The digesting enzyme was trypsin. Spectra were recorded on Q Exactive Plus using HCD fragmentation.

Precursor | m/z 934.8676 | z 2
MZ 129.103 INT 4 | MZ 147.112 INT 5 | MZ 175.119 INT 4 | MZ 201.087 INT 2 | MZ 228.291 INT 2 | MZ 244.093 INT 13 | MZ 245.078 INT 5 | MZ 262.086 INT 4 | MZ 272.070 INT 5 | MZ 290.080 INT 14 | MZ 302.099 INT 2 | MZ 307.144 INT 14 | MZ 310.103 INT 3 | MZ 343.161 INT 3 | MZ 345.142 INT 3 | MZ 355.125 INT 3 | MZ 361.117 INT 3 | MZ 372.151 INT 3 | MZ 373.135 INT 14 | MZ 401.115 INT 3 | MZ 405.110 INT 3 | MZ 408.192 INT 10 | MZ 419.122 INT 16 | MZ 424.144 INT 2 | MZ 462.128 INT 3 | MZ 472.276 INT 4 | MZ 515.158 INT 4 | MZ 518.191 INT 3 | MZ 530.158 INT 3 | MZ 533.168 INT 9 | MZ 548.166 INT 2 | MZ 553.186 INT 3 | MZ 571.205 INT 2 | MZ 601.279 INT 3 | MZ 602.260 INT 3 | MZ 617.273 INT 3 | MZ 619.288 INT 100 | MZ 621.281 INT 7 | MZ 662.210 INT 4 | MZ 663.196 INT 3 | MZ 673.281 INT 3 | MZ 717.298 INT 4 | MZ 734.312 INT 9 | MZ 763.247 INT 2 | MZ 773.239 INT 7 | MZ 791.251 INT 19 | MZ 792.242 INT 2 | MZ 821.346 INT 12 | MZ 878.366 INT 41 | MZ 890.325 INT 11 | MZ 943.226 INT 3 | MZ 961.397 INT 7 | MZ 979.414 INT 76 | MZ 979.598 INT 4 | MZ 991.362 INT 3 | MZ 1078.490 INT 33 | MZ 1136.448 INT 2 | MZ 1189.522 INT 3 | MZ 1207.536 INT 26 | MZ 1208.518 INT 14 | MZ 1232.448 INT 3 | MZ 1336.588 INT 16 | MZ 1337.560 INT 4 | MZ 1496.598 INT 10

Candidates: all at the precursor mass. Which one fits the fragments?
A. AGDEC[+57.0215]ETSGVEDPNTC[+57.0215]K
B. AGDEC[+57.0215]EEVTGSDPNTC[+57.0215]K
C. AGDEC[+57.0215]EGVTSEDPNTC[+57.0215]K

Answer B: AGDEC[+57.0215]EEVTGSDPNTC[+57.0215]K. Compare the matched b and y ions: 13 for A, 19 for B and 12 for C.

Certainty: firm, 99%
Peaks accounted for: 129.10 = y1-H2O | 147.11 = y1 | 244.09 = b3 | 245.08 = internal-DE | 262.09 = internal-TC[+57.0215] | 272.07 = internal-EC[+57.0215]-H2O | 290.08 = internal-EC[+57.0215] | 302.10 = internal-GDE | 307.14 = y2 | 345.14 = a4 | 355.13 = b4-H2O | 373.14 = b4 | 401.12 = internal-EC[+57.0215]E-H2O | 405.11 = internal-DEC[+57.0215] | 408.19 = y3 | 419.12 = internal-EC[+57.0215]E | 462.13 = internal-GDEC[+57.0215] | 515.16 = b5-H2O | 518.19 = internal-C[+57.0215]EEV | 533.17 = b5 | 548.17 = internal-EC[+57.0215]EE | 601.28 = y5-H2O | 602.26 = y5-NH3 | 619.29 = y5 | 662.21 = b6 | 717.30 = y6-NH3 | 734.31 = y6 | 773.24 = b7-H2O | 791.25 = b7 | 821.35 = y7 | 878.37 = y8 | 890.33 = b8 | 961.40 = y9-H2O | 979.41 = y9 | 991.36 = b9 | 1078.49 = y10 | 1189.52 = y11-H2O | 1207.54 = y11 | 1232.45 = b12-H2O | 1336.59 = y12 | 1496.60 = y13